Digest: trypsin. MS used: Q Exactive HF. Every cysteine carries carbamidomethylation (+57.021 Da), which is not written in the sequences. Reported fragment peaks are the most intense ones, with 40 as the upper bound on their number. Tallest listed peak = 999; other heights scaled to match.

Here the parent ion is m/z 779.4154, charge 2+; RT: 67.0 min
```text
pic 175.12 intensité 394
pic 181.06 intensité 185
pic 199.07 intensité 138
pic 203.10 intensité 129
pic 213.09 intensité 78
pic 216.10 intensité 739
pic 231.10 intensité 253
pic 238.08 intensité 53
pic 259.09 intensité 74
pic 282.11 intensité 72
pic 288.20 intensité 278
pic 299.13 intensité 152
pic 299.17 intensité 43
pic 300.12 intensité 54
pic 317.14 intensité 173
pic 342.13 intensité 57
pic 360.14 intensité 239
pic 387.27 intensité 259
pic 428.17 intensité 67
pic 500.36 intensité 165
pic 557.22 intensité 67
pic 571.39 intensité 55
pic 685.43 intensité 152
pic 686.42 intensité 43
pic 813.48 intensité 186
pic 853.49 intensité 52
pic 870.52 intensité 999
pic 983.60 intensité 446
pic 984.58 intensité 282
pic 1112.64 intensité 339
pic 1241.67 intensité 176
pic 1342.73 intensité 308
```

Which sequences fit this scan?
SQTEELGQNALVIR
Reliability: 99%

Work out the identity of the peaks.
175.12 y1, 199.07 b2-NH3, 203.10 internal-TE-CO, 213.09 internal-TE-H2O, 216.10 b2, 231.10 internal-TE, 259.09 internal-EE, 288.20 y2, 299.13 b3-H2O, 299.17 internal-LGQ, 300.12 b3-NH3, 317.14 b3, 342.13 internal-TEE-H2O, 360.14 internal-TEE, 387.27 y3, 428.17 b4-H2O, 500.36 y4, 557.22 b5-H2O, 571.39 y5, 685.43 y6, 813.48 y7, 853.49 y8-NH3, 870.52 y8, 983.60 y9, 1112.64 y10, 1241.67 y11, 1342.73 y12

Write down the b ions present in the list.
b2 and b3.

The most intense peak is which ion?
m/z 870.52 = y8; the last 8 residues (GQNALVIR), charge 1+.

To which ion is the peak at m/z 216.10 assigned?
The signal at m/z 216.10 is annotated b2: the first 2 residues (SQ), charge 1+.